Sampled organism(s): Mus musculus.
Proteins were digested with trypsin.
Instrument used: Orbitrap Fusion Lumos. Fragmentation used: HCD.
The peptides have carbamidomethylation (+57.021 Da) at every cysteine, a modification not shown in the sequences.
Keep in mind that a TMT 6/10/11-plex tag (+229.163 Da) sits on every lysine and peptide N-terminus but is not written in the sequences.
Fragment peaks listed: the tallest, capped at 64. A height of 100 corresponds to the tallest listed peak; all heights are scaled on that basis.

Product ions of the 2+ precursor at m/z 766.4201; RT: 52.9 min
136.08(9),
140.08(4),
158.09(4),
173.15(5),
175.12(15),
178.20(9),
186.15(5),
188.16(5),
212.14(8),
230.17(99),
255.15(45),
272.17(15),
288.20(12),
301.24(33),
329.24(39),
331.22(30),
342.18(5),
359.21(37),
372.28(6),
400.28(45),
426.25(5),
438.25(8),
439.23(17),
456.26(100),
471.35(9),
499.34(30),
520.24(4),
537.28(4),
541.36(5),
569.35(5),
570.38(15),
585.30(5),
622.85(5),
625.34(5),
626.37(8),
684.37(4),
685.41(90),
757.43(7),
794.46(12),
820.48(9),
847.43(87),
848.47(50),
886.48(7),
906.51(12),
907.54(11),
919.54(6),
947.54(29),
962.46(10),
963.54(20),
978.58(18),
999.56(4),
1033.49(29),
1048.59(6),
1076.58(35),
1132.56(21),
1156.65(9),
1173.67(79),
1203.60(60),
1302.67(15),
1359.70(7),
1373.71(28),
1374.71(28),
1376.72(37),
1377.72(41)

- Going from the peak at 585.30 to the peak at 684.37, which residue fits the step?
  The difference is 99.07, which corresponds to valine (V), residue mass 99.07.

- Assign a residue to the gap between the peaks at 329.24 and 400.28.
  Gap 71.04: alanine (A), residue mass 71.04.

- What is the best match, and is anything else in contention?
  VAVADYVEPSPR (0.99)

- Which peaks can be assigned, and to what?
  136.08 imm Y; 158.09 y1-17; 175.12 y1; 230.17 cleaved tag; 255.15 y2-17; 272.17 y2; 301.24 a1; 329.24 b1; 342.18 y3-17; 372.28 a2; 400.28 b2; 438.25 y4-18; 439.23 y4-17; 456.26 y4; 471.35 a3; 499.34 b3; 570.38 b4; 585.30 y5; 684.37 y6; 685.41 b5; 820.48 a6; 847.43 y7; 848.47 b6; 919.54 a7; 947.54 b7; 962.46 y8; 1033.49 y9; 1048.59 a8; 1076.58 b8; 1132.56 y10; 1203.60 y11
Apparently also in the isolation window: EPLGPALAHELR [z=2] - 288.20 y2; 569.35 b3; 625.34 y5; 626.37 b4; 794.46 b6; 906.51 y8; 907.54 b7; 963.54 y9; 978.58 b8; 1173.67 y11